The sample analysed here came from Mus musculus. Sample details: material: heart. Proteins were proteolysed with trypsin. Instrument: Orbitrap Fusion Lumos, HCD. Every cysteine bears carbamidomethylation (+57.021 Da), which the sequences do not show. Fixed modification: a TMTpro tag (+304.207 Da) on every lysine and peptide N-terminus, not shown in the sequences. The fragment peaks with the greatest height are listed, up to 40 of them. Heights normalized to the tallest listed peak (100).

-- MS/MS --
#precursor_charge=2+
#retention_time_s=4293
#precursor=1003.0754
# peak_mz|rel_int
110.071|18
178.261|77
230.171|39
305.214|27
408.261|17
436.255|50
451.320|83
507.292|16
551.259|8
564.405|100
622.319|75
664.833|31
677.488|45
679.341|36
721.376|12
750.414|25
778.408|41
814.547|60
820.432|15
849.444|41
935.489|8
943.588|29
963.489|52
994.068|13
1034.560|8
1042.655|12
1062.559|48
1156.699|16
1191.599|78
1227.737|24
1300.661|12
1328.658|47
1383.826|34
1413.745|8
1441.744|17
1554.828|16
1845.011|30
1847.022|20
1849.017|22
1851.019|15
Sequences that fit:
1. MADGVANVEHILK - 99%
Molecular formula: C76[13C]14H151N19[15N]4O25S | Calculated mass: 2004.1323 Da | Error: +2.0 ppm | Intensity explained: 83% | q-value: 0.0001 | From protein: Cytosolic 5'-nucleotidase 3A (Nt5c3a, Q9D020) | Precursor neutral mass: 2004.136 Da | Residues whose order the peaks leave open: none
Labelled peaks: 110.07 [immonium H], 305.21 [cleaved tag], 408.26 [a1], 436.26 [b1], 451.32 [y1], 507.29 [b2], 564.41 [y2], 622.32 [b3], 664.83 [b10++], 677.49 [y3], 679.34 [b4], 721.38 [b11++], 750.41 [a5], 778.41 [b5], 814.55 [y4], 849.44 [b6], 935.49 [a7], 943.59 [y5], 963.49 [b7], 994.07 [prec-H2O++], 1034.56 [a8], 1042.66 [y6], 1062.56 [b8], 1156.70 [y7], 1191.60 [b9], 1227.74 [y8], 1300.66 [a10], 1328.66 [b10], 1383.83 [y10], 1413.75 [a11], 1441.74 [b11], 1554.83 [b12]